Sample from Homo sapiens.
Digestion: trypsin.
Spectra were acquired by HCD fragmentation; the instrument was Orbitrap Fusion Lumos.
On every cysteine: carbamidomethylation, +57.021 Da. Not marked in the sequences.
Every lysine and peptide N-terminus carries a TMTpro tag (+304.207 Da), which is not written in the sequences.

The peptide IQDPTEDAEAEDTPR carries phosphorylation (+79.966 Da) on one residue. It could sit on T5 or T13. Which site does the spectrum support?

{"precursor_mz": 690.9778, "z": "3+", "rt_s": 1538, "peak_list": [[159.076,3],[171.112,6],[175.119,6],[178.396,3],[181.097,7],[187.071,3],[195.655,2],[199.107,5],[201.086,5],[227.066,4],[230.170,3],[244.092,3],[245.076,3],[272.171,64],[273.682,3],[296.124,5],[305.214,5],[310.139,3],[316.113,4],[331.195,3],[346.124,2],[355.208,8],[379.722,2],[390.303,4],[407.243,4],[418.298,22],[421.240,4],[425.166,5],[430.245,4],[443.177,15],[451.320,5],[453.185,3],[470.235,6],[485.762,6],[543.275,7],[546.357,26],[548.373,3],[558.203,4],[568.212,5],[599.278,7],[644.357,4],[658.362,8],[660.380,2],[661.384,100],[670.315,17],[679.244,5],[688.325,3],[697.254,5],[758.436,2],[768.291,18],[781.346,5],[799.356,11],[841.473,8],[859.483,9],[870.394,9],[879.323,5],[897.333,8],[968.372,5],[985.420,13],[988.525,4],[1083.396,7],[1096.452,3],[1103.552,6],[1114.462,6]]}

The ion evidence from y6+ at 768.291, b5+ at 859.483 and y7+ at 897.333 matches a modified T13 and not a modification on T5. The modification is located at T13, i.e. IQDPTEDAEAEDT(+79.97)PR.

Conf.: 99%
Peak identities: 175.119 [y1+] | 272.171 [y2+] | 453.185 [y3+] | 568.212 [y4+] | 697.254 [y5+] | 768.291 [y6+] | 897.333 [y7+] | 968.372 [y8+] | 1083.396 [y9+] | 418.298 [b1+] | 546.357 [b2+] | 661.384 [b3+] | 758.436 [b4+] | 859.483 [b5+] | 988.525 [b6+] | 1103.552 [b7+] | 355.208 [y3-H3PO4+] | 470.235 [y4-H3PO4+] | 599.278 [y5-H3PO4+] | 679.244 [y5-H2O+] | 670.315 [y6-H3PO4+] | 799.356 [y7-H3PO4+] | 879.323 [y7-H2O+] | 870.394 [y8-H3PO4+] | 985.420 [y9-H3PO4+] | 1114.462 [y10-H3PO4+] | 644.357 [b3-NH3+] | 841.473 [b5-H2O+] | 390.303 [a1+] | 159.076 [internal-DA-CO] | 171.112 [internal-PT-CO] | 181.097 [internal-PT-H2O] | 187.071 [internal-DA] | 199.107 [internal-PT] | 201.086 [internal-AE] | 227.066 [internal-ED-H2O] | 244.092 [internal-QD] | 245.076 [internal-ED] | 316.113 [internal-EDA] | 346.124 [internal-TED] | 443.177 [internal-DPTE] | 305.214 [whole tag]